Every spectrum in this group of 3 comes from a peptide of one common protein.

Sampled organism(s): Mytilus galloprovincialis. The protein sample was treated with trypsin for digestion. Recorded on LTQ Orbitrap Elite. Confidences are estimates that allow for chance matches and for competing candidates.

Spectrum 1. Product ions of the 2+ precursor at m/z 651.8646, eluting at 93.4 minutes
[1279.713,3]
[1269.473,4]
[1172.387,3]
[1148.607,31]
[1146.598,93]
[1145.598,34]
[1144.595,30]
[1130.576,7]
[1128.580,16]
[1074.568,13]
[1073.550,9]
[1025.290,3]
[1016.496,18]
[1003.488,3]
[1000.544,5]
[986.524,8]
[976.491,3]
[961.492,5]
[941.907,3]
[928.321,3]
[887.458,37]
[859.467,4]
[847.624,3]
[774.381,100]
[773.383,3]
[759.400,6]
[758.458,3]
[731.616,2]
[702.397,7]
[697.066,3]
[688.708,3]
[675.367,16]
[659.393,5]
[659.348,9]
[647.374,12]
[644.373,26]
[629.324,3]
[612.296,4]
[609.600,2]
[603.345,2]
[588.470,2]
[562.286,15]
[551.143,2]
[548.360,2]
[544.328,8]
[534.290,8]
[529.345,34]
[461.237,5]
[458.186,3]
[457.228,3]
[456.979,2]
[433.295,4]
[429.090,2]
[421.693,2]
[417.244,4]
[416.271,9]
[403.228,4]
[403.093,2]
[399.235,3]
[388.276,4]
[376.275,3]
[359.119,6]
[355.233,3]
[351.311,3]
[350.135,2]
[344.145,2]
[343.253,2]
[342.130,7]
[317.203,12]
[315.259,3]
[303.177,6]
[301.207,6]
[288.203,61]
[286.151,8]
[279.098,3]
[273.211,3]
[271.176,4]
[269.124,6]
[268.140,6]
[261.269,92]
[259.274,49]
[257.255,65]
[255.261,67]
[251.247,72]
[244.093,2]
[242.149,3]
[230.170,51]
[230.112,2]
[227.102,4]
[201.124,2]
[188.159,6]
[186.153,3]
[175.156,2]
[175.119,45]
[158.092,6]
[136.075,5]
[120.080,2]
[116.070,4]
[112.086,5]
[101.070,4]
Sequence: [TMT6plex]-SVQDDILQR
Confidence: 0.99
Fragment matches:
mz,ion
175.12,y_1
303.18,y_2
529.35,y_4
644.37,y_5
759.40,y_6
986.52,y_8
317.20,b_1
416.27,b_2
544.33,b_3
659.35,b_4
774.38,b_5
887.46,b_6
1000.54,b_7
158.09,y_1-NH3
286.15,y_2-NH3
399.24,y_3-NH3
388.28,a_2
859.47,a_6
344.15,internal-DDI
355.23,internal-ILQ
359.12,internal-QDD
457.23,internal-DDIL
458.19,internal-VQDD
101.07,immonium Q
112.09,immonium R-NH3
230.17,intact tag

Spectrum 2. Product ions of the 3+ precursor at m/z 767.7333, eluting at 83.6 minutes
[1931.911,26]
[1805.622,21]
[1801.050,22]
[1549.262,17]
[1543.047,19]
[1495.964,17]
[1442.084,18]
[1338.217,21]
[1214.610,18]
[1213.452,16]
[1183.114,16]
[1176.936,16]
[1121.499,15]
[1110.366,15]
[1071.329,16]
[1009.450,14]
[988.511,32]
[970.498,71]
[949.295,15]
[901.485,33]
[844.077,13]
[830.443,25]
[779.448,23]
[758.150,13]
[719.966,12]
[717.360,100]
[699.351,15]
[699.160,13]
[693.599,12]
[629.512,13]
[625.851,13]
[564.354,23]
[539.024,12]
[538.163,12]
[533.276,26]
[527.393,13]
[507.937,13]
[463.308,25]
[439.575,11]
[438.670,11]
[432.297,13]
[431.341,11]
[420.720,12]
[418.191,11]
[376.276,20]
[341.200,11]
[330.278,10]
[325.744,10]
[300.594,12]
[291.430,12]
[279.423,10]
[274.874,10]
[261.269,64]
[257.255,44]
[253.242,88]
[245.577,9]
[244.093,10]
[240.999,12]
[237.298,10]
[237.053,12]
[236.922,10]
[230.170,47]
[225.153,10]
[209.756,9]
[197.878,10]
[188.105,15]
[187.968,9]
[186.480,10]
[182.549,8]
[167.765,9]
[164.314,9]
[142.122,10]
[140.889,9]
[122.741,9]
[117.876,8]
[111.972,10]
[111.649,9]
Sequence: [TMT6plex]-ESSPSIASVSSSSSSQTSK[TMT6plex]
Confidence: 0.99
Fragment matches:
mz,ion
376.28,y_1
463.31,y_2
564.35,y_3
779.45,y_5
1214.61,y_10
533.28,b_3
717.36,b_5
830.44,b_6
901.49,b_7
988.51,b_8
699.35,b_5-H2O
970.50,b_8-H2O
230.17,intact tag

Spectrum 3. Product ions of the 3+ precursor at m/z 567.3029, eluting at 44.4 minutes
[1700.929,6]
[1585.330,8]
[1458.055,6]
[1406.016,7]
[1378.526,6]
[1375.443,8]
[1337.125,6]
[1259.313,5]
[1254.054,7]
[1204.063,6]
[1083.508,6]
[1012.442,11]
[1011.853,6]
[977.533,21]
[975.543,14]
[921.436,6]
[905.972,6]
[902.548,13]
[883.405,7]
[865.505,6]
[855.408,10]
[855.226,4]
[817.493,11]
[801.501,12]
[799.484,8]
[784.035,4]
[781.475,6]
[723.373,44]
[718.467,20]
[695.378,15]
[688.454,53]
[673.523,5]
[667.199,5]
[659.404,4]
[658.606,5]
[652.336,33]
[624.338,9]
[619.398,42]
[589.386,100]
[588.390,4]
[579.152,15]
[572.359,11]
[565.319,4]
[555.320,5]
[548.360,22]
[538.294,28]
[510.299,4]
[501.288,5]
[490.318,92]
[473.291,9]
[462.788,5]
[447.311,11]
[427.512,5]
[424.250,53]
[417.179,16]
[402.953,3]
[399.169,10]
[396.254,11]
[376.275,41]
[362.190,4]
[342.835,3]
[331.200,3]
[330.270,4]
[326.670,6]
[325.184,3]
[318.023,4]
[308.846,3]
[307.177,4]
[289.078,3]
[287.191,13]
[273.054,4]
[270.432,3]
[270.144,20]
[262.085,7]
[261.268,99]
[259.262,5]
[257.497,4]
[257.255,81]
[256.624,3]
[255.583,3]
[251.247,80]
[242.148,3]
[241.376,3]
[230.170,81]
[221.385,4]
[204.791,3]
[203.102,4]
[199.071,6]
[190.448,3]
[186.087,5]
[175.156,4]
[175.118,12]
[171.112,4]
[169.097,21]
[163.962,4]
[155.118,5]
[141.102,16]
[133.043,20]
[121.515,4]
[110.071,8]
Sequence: [TMT6plex]-GHNNAC[Carbamidomethyl]EVVNK[TMT6plex]
Confidence: 0.99
Fragment matches:
mz,ion
376.28,y_1
490.32,y_2
589.39,y_3
688.45,y_4
817.49,y_5
977.53,y_6
287.19,b_1
424.25,b_2
538.29,b_3
652.34,b_4
326.67,b_4++
723.37,b_5
362.19,b_5++
883.41,b_6
1012.44,b_7
473.29,y_2-NH3
572.36,y_3-NH3
799.48,y_5-H2O
396.25,a_2
510.30,a_3
624.34,a_4
695.38,a_5
855.41,a_6
110.07,immonium H
133.04,immonium C(cam)
230.17,intact tag

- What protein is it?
  SLIT-ROBO Rho GTPase activating protein (MGAL_10B058231, A0A8B6C944).

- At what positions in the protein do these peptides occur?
  GHNNACEVVNK (291-301), SVQDDILQR (347-355), ESSPSIASVSSSSSSQTSK (822-840).

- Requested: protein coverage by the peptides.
  39 of 1145 amino acid residues (3%).